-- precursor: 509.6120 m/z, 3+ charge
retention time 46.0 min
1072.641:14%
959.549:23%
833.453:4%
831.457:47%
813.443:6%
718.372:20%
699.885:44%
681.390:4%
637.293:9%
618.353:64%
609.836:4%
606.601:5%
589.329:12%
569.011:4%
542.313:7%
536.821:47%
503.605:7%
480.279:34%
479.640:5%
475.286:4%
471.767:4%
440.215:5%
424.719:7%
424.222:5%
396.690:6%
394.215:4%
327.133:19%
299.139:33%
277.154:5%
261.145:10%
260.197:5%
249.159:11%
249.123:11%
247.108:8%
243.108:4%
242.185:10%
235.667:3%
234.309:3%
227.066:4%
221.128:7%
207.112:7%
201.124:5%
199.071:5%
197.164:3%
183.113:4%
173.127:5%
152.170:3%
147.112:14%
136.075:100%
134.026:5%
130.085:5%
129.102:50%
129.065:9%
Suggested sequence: GAYYLKLENQSLK, probability 0.99
Modifications: none
Elemental formula: C70H111N17O21
Error: +0.1 ppm
Share of listed intensity explained: 83%
Cleavages seen: 10 of 12
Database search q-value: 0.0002
Protein match: 72 kDa type IV collagenase (MMP2, P08253)
Protein positions: 634-646
Order not fixed by the main ion series: G1-A2, Q10-S11
Peaks accounted for:
1072.641:14% y9
959.549:23% y8
833.453:4% ?
831.457:47% y7
813.443:6% y7-H2O
718.372:20% y6
699.885:44% y11²⁺
681.390:4% ?
637.293:9% ?
618.353:64% y10²⁺
609.836:4% y10-NH3²⁺
606.601:5% ?
589.329:12% y5
569.011:4% ?
542.313:7% ?
536.821:47% y9²⁺
503.605:7% precursor-H2O³⁺
480.279:34% y8²⁺
479.640:5% ?
475.286:4% y4
471.767:4% y8-NH3²⁺
440.215:5% YYL internal
424.719:7% ?
424.222:5% ?
396.690:6% ?
394.215:4% ?
327.133:19% YY internal
299.139:33% YY-CO internal
277.154:5% YL internal
261.145:10% ?
260.197:5% y2
249.159:11% YL-CO internal
249.123:11% ?
247.108:8% ?
243.108:4% NQ internal
242.185:10% y2-H2O
235.667:3% ?
234.309:3% ?
227.066:4% ?
221.128:7% ?
207.112:7% ?
201.124:5% SL internal
199.071:5% ?
197.164:3% ?
183.113:4% SL-H2O internal
173.127:5% SL-CO internal
152.170:3% ?
147.112:14% y1
136.075:100% Imm-Y
134.026:5% ?
130.085:5% y1-NH3
129.102:50% y1-H2O
129.065:9% b2

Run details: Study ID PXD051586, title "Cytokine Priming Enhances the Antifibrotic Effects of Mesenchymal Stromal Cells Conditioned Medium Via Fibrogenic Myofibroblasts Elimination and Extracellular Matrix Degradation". Species of origin: Homo sapiens. Conditions of this sample: strain: adipose-derived mesenchymal stromal cells; material: conditioned medium; treatment: none (resting); extract: proteins retained on 3 kDa filter. Cleavage enzyme: trypsin. The mass spectrometer used for acquisition was Orbitrap Fusion.